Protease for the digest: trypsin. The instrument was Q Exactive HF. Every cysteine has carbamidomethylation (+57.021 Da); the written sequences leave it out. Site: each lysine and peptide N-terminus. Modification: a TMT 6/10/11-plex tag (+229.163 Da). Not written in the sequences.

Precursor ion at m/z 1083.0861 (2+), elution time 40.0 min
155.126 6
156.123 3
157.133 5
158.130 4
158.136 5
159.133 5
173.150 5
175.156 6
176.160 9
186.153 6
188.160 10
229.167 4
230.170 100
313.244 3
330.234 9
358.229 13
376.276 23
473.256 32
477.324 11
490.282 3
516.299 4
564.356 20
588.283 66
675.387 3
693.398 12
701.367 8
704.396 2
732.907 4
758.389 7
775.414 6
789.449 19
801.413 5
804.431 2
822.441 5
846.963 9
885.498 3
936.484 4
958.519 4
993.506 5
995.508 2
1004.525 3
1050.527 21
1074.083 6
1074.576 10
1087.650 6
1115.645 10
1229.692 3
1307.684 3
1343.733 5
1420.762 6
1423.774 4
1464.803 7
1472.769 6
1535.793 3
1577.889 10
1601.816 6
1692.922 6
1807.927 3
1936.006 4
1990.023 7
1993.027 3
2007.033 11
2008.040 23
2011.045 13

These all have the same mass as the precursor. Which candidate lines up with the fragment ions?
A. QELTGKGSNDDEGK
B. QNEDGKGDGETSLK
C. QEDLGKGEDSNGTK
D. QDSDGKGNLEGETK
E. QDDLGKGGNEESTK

Choice E (QDDLGKGGNEESTK).

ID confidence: firm
Assignments:
230.170: intact tag
588.283: b3
473.256: b2
376.276: y1
1050.527: y8
564.356: y3
789.449: y11++
358.229: b1
693.398: y4
477.324: y2
1115.645: b6
1074.576: p-NH3++
1577.889: y11
846.963: y12++
330.234: a1
701.367: b4
758.389: b5
1464.803: y10
1074.083: p-H2O++
1601.816: b11
1087.650: a6
1472.769: b10
1692.922: y12
1343.733: b9
993.506: y7
822.441: y5
801.413: b11++
732.907: y10++
936.484: y6
1229.692: b8
675.387: y4-H2O
804.431: y5-H2O
704.396: y9++